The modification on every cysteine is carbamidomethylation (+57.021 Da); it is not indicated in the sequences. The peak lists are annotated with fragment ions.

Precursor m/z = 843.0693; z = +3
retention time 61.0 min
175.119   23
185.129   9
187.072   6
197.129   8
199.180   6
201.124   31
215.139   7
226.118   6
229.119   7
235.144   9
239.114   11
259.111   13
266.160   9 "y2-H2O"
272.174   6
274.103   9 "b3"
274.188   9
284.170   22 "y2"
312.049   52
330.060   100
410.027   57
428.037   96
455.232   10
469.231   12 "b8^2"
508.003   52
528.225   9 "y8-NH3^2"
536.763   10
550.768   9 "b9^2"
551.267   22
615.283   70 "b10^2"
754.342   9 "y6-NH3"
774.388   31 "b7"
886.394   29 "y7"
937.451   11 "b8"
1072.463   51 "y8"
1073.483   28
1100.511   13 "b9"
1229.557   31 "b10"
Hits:
#1 SADLLHHYYEIIWDEEQTHK (prob. 90%)
Modified residues: none | Chemical formula: C115H163N29O36 | Mass error: +1.8 ppm | Share of listed intensity explained: 35% | Bonds covered: 8 of 19 | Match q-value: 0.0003 | Organism: Klebsiella pneumoniae | Measured neutral mass: 2526.186 Da

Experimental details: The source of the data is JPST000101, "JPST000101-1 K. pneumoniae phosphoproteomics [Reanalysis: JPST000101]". The sample derives from Klebsiella pneumoniae. Experimental condition: extract: phosphopeptide enrichment. Peptides were produced with trypsin as the protease. MS instrument: TripleTOF 5600.